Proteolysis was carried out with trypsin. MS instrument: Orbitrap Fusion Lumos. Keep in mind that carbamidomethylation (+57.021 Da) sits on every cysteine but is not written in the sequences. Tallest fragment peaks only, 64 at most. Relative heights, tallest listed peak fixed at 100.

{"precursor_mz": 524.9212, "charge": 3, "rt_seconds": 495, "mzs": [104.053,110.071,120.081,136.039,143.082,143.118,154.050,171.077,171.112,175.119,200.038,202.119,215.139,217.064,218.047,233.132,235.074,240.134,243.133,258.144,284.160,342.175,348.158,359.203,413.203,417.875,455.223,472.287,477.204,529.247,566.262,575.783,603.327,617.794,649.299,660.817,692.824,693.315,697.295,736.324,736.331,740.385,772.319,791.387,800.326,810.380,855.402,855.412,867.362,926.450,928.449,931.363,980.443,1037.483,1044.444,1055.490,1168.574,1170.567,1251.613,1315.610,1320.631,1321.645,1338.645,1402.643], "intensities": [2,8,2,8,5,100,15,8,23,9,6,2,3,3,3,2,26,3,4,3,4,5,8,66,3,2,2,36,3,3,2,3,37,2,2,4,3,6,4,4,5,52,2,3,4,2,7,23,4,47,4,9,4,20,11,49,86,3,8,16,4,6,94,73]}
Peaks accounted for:
m/z 175.119: y1 +R
m/z 359.203: y3 +PS
m/z 472.287: y4 +L
m/z 603.327: y5 +M
m/z 740.385: y6 +H
m/z 855.412: y7 +D
m/z 926.450: y8 +A
m/z 1055.490: y9 +E
m/z 1168.574: y10 +L
m/z 1315.610: y11 +M[+15.9949]
m/z 1402.643: y12 +S
m/z 171.112: b2 +AV
m/z 258.144: b3 +S
m/z 342.175: y3-NH3
m/z 1037.483: y9-H2O
m/z 575.783: y10-H2O++
m/z 1251.613: y11-CH4SO
m/z 649.299: y11-H2O++
m/z 1338.645: y12-CH4SO
m/z 692.824: y12-H2O++
m/z 693.315: y12-NH3++
m/z 240.134: b3-H2O
m/z 143.118: a2
m/z 215.139: int. LE-CO
m/z 217.064: int. SM[+15.9949]-H2O
m/z 235.074: int. SM[+15.9949]
m/z 243.133: int. LE
m/z 348.158: int. SM[+15.9949]L
m/z 104.053: imm. M
m/z 110.071: imm. H
Proposed sequence: AVSM[+15.9949]LEADHMLPSR
Chance of being right: 0.99
Close rivals: -
Precursor mass error: -1.2 ppm
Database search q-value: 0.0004
Order taken from the database: A1-V2, P12-S13